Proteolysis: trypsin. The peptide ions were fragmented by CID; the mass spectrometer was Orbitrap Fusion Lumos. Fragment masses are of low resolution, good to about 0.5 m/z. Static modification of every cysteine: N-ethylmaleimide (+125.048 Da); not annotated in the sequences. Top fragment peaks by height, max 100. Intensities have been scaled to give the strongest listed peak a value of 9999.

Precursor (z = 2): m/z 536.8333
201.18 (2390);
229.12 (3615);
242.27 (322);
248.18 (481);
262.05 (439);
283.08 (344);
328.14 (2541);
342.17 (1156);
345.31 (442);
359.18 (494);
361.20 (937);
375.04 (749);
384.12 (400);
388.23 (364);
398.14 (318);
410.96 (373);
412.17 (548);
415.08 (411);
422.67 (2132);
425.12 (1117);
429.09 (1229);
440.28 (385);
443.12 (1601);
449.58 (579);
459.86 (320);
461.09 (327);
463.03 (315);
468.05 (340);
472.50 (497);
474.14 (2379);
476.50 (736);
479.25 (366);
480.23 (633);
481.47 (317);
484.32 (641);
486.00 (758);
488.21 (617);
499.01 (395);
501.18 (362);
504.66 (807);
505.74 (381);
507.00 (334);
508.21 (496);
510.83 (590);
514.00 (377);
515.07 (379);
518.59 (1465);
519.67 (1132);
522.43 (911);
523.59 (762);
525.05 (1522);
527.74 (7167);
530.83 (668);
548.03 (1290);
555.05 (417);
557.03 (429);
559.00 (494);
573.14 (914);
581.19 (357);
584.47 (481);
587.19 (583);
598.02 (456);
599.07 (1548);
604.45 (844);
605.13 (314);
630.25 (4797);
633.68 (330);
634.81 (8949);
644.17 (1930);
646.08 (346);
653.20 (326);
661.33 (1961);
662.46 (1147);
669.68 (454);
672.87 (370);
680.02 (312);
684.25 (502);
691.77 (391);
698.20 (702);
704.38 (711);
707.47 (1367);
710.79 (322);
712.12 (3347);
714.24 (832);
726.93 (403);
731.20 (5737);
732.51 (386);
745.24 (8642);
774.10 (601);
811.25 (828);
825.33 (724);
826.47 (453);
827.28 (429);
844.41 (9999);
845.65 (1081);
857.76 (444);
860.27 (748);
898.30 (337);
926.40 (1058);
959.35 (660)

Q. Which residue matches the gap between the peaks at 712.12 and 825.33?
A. Gap 113.21: leucine or isoleucine (L/I), residue mass 113.08.

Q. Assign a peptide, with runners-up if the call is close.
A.
#1 LDITGVIITK (0.99)

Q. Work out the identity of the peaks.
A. b2 at 229.12, b3 at 342.17, y3 at 361.20, a4 at 415.08, y8 2+ at 422.67, b4-H2O at 425.12, b4 at 443.12, y4 at 474.14, precursor-H2O 2+ at 527.74, y5 at 573.14, b6-H2O at 581.19, b6 at 599.07, y6 at 630.25, b7 at 712.12, y7-NH3 at 714.24, y7 at 731.20, b8 at 825.33, y8 at 844.41, b9 at 926.40, y9 at 959.35

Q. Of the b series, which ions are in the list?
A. b2, b3, b4, b6, b7, b8 and b9.

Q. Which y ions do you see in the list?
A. y3, y4, y5, y6, y7, y8 and y9.

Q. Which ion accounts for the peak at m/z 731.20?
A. What appears at m/z 731.20 is y7, namely the last 7 residues (TGVIITK), charge 1+.

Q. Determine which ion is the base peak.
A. m/z 844.41 is y8: the last 8 residues (ITGVIITK), charge 1+.